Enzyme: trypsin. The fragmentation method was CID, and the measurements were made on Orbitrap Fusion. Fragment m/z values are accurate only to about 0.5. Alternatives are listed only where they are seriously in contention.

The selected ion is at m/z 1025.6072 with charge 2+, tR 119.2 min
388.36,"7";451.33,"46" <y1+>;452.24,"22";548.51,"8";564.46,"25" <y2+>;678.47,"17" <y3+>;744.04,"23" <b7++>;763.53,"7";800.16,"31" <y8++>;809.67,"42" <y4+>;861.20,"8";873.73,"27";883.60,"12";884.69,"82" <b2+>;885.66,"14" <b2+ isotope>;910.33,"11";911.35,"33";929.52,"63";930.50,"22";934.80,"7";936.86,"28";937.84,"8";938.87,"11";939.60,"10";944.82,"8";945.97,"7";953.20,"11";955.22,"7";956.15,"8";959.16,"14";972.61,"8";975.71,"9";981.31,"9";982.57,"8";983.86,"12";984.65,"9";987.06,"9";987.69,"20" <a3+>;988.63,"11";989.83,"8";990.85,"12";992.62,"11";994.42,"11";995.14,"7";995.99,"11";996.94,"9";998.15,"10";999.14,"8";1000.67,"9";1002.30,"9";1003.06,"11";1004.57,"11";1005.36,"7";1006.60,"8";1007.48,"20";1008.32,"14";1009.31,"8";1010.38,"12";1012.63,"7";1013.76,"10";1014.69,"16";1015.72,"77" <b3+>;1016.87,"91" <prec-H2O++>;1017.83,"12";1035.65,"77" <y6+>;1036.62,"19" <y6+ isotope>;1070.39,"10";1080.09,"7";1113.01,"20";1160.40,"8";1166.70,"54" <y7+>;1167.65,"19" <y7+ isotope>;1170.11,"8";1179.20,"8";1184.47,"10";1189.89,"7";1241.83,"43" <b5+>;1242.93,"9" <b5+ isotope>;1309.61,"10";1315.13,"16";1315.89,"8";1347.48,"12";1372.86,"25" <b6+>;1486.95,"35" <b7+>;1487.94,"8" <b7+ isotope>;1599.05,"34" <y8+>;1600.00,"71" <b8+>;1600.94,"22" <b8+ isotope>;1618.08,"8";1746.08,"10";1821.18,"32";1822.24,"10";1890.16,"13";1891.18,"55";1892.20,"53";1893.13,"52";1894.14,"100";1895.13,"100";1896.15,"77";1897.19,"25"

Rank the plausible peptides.
(tmtpro)-FK(tmtpro)MPEMNIK(tmtpro) (99%)

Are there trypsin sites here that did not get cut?
1, C-terminal to K2.

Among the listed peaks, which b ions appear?
b2, b3, b5, b6, b7 and b8.

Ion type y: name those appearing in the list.
y1, y2, y3, y4, y6, y7 and y8.